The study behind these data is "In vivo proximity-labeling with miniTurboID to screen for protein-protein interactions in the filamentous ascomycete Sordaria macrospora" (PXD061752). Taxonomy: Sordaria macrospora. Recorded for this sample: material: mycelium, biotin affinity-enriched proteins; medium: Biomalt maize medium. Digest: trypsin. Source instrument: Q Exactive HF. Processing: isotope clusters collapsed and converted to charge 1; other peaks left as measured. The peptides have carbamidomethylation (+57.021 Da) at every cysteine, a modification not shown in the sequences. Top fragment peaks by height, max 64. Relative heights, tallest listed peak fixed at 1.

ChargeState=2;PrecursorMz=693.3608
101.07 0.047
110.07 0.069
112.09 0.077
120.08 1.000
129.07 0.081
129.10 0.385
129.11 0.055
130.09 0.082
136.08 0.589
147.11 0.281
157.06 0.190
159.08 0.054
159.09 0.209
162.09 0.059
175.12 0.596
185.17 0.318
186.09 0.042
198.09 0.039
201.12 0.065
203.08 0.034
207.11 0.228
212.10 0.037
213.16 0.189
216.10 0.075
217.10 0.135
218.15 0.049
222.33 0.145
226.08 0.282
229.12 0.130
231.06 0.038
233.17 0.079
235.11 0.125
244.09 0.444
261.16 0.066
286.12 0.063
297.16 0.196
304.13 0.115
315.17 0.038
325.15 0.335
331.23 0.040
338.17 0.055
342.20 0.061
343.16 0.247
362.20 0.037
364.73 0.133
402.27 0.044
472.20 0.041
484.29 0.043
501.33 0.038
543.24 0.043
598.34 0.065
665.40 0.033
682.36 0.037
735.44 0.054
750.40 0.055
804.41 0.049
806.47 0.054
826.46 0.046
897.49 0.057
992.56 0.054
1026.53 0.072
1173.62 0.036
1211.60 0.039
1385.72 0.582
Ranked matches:
1) [+27.9949]-QSVEADINGLRR (90%)
Molecular formula: C56H96N20O21 | Monoisotopic mass: 1384.7059 Da | Mass error: +0.8 ppm | Share of listed intensity explained: 40% | Bond coverage: 8 of 11 | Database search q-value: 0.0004 | From protein: Keratin, type I cytoskeletal 10 (KRT10, P13645) | Protein positions: 246-257 | Measured neutral mass: 1384.707 Da | Order taken from the database: I7-N8, G9-R11
Peak identities:
- y1+ +R, 175.12
- y4+ +GLR, 501.33
- y6++ +IN, 364.73
- b1+ +[+27.9949]-Q, 157.06
- b2+ +S, 244.09
- b3+ +V, 343.16
- b4+ +E, 472.20
- b5+ +A, 543.24
- b11+, 1211.60
- y4-NH3+, 484.29
- y5-NH3+, 598.34
- y7-NH3+, 826.46
- y8-NH3+, 897.49
- y9-NH3+, 1026.53
- b2-H2O+, 226.08
- b3-H2O+, 325.15
- a1+, 129.07
- a2+, 216.10
- a3+, 315.17
- precursor+, 1385.72
- imm(Q), 101.07
- imm(R-NH3), 112.09
- imm(R), 129.11